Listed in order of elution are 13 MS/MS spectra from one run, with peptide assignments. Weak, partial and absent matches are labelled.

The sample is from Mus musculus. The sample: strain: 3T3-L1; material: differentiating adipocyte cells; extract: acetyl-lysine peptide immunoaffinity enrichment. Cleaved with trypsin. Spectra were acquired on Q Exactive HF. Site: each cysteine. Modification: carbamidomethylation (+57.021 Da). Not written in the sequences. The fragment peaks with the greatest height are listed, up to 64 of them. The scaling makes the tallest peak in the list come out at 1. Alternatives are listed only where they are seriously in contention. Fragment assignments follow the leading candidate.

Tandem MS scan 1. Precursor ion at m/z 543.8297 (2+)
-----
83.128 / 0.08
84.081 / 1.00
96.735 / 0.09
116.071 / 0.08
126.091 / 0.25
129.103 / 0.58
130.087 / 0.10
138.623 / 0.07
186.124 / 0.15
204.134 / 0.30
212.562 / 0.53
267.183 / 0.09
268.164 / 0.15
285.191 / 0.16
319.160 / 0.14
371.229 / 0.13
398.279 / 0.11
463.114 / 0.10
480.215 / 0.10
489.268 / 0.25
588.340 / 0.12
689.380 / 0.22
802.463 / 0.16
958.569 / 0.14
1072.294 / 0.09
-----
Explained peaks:
204.13 → y(2)
319.16 → y(3)
489.27 → y(4)
588.34 → y(5)
689.38 → y(6)
802.46 → y(7)
958.57 → y(9)
186.12 → b(2)
285.19 → b(3)
398.28 → b(4)
129.10 → y(1)-H2O
130.09 → y(1)-NH3
267.18 → b(3)-H2O
268.16 → b(3)-NH3
371.23 → int TVK(ac)
84.08 → K-NH3 immonium
126.09 → K(ac)-NH3 immonium
Proposed peptide: KGVITVK(ac)DGK
Est. probability: 99%

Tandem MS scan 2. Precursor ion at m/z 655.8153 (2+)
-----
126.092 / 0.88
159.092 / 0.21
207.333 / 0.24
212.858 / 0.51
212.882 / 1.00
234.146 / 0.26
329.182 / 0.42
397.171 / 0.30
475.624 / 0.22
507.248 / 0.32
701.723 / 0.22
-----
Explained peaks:
234.15 → y(2)
507.25 → y(5)
329.18 → b(3)
126.09 → K(ac)-NH3 immonium
159.09 → W immonium
Proposed peptide: TGK(ac)TSTWSGESK
Est. probability: 80%
Next best: (ac)-TGKTSTWSGESK [5%]
These differ only in where the modification sits.

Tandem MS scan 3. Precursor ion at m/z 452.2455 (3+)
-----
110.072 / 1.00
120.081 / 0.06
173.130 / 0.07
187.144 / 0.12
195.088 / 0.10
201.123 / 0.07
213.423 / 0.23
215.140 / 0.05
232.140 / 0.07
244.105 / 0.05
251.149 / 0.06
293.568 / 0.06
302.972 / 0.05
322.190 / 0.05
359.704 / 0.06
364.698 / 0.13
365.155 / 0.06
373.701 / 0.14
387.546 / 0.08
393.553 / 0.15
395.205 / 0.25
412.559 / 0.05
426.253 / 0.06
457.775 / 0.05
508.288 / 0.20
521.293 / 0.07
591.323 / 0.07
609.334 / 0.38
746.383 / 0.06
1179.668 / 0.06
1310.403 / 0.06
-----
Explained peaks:
232.14 → y(2)
395.21 → y(3)
508.29 → y(4)
609.33 → b(6)
373.70 → b(7)^2+
521.29 → y(9)-H2O^2+
365.16 → b(4)-H2O
591.32 → b(6)-H2O
364.70 → b(7)-H2O^2+
173.13 → int SL-CO
187.14 → int TL-CO
195.09 → int GH
201.12 → int SL
215.14 → int TL
251.15 → int LH
110.07 → H immonium
Proposed peptide: TGHSLLHTLYGR
Est. probability: 90%

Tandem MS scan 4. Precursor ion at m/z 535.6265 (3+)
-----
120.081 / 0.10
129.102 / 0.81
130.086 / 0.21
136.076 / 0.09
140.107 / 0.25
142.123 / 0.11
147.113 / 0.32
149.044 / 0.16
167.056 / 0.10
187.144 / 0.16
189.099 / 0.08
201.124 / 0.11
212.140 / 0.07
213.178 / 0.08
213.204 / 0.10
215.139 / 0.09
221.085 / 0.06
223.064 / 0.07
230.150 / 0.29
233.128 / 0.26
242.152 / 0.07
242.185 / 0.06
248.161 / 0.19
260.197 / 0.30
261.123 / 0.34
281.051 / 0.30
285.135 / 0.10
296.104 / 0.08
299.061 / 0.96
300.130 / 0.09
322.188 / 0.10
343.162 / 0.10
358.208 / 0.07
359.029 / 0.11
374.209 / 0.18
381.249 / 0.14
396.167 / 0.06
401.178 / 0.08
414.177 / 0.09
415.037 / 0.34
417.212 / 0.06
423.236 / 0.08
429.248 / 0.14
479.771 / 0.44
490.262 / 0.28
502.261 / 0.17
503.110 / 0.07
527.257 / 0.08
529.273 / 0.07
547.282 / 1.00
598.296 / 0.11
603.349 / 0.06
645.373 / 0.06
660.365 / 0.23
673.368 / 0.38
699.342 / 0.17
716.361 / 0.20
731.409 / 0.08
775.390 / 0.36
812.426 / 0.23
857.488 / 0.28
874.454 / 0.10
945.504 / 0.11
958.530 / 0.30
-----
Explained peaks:
147.11 → y(1)
248.16 → y(2)
547.28 → y(6)
660.37 → y(7)
775.39 → y(8)
874.45 → y(9)
230.15 → b(2)
490.26 → b(4)
603.35 → b(5)
731.41 → b(6)
945.50 → b(8)
129.10 → y(1)-H2O
130.09 → y(1)-NH3
358.21 → y(3)-H2O
529.27 → y(6)-H2O
212.14 → b(2)-H2O
300.13 → int GGGQ
343.16 → int QVD
374.21 → int PYI
502.26 → int PYIQ
716.36 → int PYIQVD
136.08 → Y immonium
Proposed peptide: TKPYIQVDIGGGQTK
Est. probability: 99%

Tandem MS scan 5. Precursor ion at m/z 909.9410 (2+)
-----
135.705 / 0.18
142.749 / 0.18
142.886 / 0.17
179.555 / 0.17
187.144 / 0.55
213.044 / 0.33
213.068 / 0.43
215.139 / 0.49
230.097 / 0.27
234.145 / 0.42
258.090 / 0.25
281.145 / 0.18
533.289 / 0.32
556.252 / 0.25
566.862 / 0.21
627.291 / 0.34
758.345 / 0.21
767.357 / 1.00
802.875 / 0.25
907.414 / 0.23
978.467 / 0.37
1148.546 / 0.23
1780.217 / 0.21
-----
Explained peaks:
234.15 → y(2)
533.29 → y(5)
907.41 → y(8)
978.47 → y(9)
1148.55 → y(10)
767.36 → y(13)^2+
802.88 → y(14)^2+
215.14 → b(2)
758.35 → y(13)-H2O^2+
187.14 → a(2)
230.10 → int PC-CO
258.09 → int PC
556.25 → int PCQK(ac)
627.29 → int PCQK(ac)A
Proposed peptide: TIAPCQK(ac)AMQDAEVSK
Est. probability: 90%

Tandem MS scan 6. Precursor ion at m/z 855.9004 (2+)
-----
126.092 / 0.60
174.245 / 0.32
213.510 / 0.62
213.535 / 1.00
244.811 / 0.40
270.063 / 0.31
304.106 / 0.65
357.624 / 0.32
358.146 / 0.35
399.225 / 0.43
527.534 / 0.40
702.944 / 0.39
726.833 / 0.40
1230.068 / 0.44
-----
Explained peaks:
399.23 → b(3)
126.09 → K(ac)-NH3 immonium
Proposed peptide: IDK(ac)LM(ox)IEM(ox)DGTENK
Est. probability: 55%
Next best: anything else [45%]

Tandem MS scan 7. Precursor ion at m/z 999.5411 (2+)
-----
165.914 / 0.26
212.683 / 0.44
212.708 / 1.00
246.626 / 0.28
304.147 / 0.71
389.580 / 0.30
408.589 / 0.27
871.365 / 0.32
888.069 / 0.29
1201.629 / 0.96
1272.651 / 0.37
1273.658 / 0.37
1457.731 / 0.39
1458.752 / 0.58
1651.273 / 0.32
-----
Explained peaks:
1201.63 → y(10)
1272.65 → y(11)
1457.73 → y(13)
1273.66 → y(11) isotope
Proposed peptide: LLQSVGQAPESISEK(ac)ELK
Est. probability: 50%
Next best: LLQSVGQAPESISEKELK(ac) [10%]; anything else [40%]
These differ only in where the modification sits.

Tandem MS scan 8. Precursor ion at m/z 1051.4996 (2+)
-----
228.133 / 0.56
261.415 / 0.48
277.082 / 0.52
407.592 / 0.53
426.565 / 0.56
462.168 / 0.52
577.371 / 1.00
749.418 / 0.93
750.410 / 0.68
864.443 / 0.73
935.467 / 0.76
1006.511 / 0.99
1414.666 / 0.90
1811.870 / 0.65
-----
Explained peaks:
577.37 → y(4)
749.42 → y(6)
864.44 → y(7)
935.47 → y(8)
1006.51 → y(9)
1414.67 → y(12)
228.13 → b(2)
277.08 → int M(ox)E
Proposed peptide: LNM(ox)EAINYMAADGDFK(ac)IK
Est. probability: 70%
Next best: LNM(ox)EAINYMAADGDFKIK(ac) [15%]; anything else [15%]
These differ only in where the modification sits.

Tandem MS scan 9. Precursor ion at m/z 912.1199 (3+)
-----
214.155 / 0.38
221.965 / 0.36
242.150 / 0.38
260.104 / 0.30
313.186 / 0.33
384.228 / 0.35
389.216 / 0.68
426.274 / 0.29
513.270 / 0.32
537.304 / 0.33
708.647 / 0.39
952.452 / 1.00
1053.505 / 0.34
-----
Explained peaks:
389.22 → y(4)
952.45 → y(9)
1053.51 → y(10)
242.15 → b(2)
313.19 → b(3)
384.23 → b(4)
537.30 → b(5)-NH3
214.16 → a(2)
426.27 → int IAAK(ac)
Proposed peptide: QIAAK(ac)IGGDAATTVNNNTPDFGFGGQK
Est. probability: 60%
Next best: anything else [40%]

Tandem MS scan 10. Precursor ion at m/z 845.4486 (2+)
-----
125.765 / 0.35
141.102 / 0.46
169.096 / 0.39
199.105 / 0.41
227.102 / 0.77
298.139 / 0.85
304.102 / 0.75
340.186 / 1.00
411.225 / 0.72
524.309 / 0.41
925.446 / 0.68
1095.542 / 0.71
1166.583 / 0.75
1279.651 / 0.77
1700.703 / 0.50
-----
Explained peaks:
925.45 → y(7)
1095.54 → y(8)
1166.58 → y(9)
1279.65 → y(10)
169.10 → b(2)
298.14 → b(3)
411.23 → b(4)
524.31 → b(5)
141.10 → a(2)
199.11 → int PE-CO
227.10 → int PE
340.19 → int PEL
Proposed peptide: APELLAK(ac)YCDNLLK
Est. probability: 90%

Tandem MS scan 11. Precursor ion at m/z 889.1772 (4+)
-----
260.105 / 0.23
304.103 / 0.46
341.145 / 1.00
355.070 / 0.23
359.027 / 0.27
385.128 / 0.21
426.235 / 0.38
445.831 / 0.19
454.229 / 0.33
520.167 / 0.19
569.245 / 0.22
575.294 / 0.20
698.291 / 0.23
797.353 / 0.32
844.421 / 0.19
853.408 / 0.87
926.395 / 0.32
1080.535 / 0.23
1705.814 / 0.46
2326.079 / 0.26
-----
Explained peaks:
1705.81 → y(15)
853.41 → y(15)^2+
385.13 → b(3)
569.25 → b(5)
698.29 → b(6)
797.35 → b(7)
926.40 → b(8)
341.15 → int PEN
454.23 → int IPEN
Proposed peptide: SHCIAEVEK(ac)DAIPENLPPLTADFAEDKDVCK
Est. probability: 60%
Next best: anything else [40%]

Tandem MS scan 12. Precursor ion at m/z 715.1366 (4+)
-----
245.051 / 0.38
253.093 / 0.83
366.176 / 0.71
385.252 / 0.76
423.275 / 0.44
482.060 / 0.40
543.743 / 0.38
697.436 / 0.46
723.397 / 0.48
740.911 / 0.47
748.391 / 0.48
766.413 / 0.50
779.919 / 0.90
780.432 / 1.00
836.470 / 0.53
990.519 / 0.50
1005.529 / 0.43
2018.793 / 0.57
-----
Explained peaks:
385.25 → y(3)
697.44 → y(6)
779.92 → y(13)^2+
836.47 → y(14)^2+
253.09 → b(2)
366.18 → b(3)
766.41 → b(7)
748.39 → b(7)-H2O
1005.53 → b(10)-H2O
Proposed peptide: DHLLSISLSGYINYLDKNNPSKPLR
Est. probability: 90%

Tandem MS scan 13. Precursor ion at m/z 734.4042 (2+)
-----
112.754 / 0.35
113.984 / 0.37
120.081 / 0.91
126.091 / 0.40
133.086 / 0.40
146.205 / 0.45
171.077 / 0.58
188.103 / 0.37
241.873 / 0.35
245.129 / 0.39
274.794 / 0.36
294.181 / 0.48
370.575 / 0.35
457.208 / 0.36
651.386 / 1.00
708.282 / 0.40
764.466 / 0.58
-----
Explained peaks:
294.18 → y(2)
651.39 → y(5)
764.47 → y(6)
188.10 → a(2)
245.13 → int PF
120.08 → F immonium
126.09 → K(ac)-NH3 immonium
Proposed peptide: NTFNGK(ac)LPFLFK
Est. probability: 90%